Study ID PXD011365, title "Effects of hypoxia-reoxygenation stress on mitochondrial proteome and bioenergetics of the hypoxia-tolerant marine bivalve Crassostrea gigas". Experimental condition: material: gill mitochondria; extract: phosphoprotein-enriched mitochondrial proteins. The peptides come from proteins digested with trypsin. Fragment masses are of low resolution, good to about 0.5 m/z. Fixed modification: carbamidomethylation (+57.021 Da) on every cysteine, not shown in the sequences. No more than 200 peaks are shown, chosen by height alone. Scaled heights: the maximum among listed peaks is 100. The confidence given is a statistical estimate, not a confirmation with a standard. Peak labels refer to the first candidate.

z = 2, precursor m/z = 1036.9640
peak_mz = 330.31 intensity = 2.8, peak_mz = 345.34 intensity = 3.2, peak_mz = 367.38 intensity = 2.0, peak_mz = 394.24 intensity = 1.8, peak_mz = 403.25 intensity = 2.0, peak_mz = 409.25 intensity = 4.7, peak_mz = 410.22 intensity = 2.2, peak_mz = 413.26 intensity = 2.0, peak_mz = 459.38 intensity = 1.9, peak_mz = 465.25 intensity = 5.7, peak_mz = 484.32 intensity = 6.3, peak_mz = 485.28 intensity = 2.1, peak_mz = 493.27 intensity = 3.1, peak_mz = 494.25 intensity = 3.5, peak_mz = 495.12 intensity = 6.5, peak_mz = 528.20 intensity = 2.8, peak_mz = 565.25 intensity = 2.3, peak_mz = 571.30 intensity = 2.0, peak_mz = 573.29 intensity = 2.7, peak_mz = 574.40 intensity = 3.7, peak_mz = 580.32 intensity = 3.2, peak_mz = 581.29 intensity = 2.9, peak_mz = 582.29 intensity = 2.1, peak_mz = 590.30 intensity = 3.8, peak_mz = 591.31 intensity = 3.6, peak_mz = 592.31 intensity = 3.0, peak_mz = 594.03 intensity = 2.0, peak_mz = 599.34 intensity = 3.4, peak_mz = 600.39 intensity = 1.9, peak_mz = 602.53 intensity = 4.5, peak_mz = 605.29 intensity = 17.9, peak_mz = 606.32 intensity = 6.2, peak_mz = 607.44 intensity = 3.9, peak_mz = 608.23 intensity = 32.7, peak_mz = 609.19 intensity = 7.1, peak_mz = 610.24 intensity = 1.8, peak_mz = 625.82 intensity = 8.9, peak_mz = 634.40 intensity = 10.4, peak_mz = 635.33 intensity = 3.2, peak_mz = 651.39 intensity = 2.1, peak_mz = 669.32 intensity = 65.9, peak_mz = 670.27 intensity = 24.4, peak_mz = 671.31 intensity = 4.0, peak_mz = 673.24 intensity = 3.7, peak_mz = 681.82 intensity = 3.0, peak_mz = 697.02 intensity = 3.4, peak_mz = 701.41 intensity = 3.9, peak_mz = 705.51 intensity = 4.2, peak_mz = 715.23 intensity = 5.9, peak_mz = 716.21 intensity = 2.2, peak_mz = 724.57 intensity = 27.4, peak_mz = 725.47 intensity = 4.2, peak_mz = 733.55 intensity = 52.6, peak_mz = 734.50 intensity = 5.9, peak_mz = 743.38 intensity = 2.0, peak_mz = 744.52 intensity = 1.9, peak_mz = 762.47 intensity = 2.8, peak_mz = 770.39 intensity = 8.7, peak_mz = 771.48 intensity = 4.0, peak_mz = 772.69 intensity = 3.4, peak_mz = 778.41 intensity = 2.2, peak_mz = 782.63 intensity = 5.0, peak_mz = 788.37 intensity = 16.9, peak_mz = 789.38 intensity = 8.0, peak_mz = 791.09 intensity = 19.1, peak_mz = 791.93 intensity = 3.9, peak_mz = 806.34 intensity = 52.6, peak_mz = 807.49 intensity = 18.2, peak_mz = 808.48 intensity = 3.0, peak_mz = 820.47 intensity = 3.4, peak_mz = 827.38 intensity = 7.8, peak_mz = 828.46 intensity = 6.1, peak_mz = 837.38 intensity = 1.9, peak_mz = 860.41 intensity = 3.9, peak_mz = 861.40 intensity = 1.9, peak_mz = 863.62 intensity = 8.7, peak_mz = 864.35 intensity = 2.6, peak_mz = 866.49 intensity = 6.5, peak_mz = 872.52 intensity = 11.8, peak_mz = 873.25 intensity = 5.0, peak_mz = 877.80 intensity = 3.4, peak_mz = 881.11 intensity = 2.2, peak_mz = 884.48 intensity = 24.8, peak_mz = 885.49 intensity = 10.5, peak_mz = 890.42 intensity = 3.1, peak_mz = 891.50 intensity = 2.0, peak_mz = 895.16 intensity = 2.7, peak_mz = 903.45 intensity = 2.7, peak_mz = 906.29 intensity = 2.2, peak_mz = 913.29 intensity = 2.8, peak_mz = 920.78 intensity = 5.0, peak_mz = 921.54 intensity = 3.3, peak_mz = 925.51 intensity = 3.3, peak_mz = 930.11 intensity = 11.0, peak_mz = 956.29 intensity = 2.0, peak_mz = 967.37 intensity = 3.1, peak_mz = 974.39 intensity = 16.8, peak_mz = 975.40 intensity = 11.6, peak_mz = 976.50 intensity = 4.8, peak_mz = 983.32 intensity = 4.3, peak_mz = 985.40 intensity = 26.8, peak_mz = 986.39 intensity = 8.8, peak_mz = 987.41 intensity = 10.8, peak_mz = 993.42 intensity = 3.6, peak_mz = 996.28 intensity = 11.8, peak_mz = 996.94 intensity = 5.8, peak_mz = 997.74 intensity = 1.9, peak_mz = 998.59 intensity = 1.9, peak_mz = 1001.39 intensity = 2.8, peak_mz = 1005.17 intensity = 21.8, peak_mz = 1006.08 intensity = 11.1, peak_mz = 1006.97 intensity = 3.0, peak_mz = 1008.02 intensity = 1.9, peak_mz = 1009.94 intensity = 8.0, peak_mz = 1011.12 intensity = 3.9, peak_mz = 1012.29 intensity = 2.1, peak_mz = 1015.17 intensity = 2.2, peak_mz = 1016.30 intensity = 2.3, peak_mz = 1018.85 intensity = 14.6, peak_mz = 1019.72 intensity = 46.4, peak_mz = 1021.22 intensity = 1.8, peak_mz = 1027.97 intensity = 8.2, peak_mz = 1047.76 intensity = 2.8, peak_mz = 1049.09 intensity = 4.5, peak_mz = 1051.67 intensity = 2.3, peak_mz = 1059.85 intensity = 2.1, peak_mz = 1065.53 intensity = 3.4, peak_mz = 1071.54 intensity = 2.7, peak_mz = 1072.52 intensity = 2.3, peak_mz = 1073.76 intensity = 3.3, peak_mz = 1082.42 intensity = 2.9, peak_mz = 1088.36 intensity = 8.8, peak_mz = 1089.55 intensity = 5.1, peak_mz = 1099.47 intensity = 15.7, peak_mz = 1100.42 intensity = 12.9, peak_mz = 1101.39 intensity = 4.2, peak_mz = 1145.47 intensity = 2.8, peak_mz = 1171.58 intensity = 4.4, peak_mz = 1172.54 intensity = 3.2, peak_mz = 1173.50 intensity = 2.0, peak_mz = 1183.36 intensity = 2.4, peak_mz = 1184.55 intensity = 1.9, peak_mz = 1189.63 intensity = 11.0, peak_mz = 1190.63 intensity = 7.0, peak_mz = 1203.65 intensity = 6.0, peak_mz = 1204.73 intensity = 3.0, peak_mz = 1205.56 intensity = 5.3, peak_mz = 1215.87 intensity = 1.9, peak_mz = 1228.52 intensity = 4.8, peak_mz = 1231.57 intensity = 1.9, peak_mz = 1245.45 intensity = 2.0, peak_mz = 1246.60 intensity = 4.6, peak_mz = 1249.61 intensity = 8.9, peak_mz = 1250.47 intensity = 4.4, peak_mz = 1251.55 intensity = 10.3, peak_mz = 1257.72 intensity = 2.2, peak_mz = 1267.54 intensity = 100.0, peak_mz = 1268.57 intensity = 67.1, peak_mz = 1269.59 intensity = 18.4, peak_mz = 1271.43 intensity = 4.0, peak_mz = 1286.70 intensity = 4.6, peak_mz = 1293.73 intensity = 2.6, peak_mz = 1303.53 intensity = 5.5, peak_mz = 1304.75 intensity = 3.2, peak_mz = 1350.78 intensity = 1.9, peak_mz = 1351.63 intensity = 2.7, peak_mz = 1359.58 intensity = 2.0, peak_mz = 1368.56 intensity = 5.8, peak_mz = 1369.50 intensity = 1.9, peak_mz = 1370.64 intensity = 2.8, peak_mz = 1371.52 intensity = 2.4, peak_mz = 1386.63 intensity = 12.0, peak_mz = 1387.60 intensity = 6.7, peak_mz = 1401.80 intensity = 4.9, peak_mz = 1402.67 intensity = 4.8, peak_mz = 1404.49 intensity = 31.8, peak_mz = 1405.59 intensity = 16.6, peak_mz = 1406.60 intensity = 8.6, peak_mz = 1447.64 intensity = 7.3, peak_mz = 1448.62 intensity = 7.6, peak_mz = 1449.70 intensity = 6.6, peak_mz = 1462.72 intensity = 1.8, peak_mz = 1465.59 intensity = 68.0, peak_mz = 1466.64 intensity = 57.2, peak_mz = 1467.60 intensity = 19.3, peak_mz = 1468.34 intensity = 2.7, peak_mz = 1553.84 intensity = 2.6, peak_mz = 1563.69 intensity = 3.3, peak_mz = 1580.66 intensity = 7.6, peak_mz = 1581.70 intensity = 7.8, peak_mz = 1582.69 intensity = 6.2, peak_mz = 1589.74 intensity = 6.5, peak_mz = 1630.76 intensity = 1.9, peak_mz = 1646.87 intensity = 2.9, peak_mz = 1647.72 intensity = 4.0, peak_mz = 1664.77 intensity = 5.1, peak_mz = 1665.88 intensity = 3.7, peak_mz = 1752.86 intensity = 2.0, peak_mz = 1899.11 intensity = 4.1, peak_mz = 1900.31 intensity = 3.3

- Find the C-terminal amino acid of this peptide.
  Arginine [R].

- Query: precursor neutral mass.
  2071.913 Da, where the mass equals 2 times (m/z − 1.00728).

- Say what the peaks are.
  y(3) +SM(ox)R = 409.25 | y(5) +PY = 669.32 | y(6) +T = 770.39 | y(7) +G = 827.38 | y(8) +G = 884.48 | y(9) +T = 985.40 | y(10) +N = 1099.47 | y(12) +PA = 1267.54 | y(12) 2+ = 634.40 | y(13) +T = 1368.56 | y(14) +P = 1465.59 | y(14) 2+ = 733.55 | y(15) +D = 1580.66 | y(15) 2+ = 791.09 | y(16) 2+ +Y = 872.52 | y(17) 2+ +D = 930.11 | b(5) = 608.23 | b(7) +PT = 806.34 | b(8) +P = 903.45 | b(9) +A = 974.39 | b(10) +N = 1088.36 | b(11) +T = 1189.63 | b(12) +G = 1246.60 | b(13) +G = 1303.53 | b(14) +T = 1404.49 | b(16) +PY = 1664.77 | y(9)-H2O = 967.37 | y(10)-NH3 = 1082.42 | y(12)-H2O = 1249.61 | y(14)-H2O = 1447.64 | y(14)-NH3 = 1448.62 | y(15)-NH3 = 1563.69 | b(5)-H2O = 590.30 | b(7)-H2O = 788.37 | b(11)-H2O = 1171.58 | b(12)-H2O = 1228.52 | b(14)-H2O = 1386.63 | b(16)-NH3 = 1647.72 | a(4) = 465.25 | a(5) = 580.32 | a(7) = 778.41 | parent-H2O 2+ = 1027.97 | b(5) iso1 = 609.19 | y(5) iso1 = 670.27 | y(6) iso1 = 771.48 | b(7)-H2O iso1 = 789.38 | b(7) iso1 = 807.49 | y(8) iso1 = 885.49 | b(9) iso1 = 975.40 | y(9) iso1 = 986.39 | b(10) iso1 = 1089.55 | y(10) iso1 = 1100.42 | b(11) iso1 = 1190.63 | y(12) iso1 = 1268.57 | y(13) iso1 = 1369.50 | b(14) iso1 = 1405.59 | y(14)-NH3 iso1 = 1449.70 | y(14) iso1 = 1466.64 | y(15) iso1 = 1581.70 | b(16) iso1 = 1665.88

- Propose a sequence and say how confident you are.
  ITDYDPTPANTGGTPYSM(ox)R - almost certain

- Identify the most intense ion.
  The peak at m/z 1267.54 comes from y(12), that is, the last 12 residues (PANTGGTPYSMR), charge 1+.

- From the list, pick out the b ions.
  b5, b7, b8, b9, b10, b11, b12, b13, b14 and b16.

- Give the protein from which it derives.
  LIM and SH3 domain protein Lasp (CGI_10024066, K1QNP7), residues 257 to 275; it is shared, with other genes numbering 1.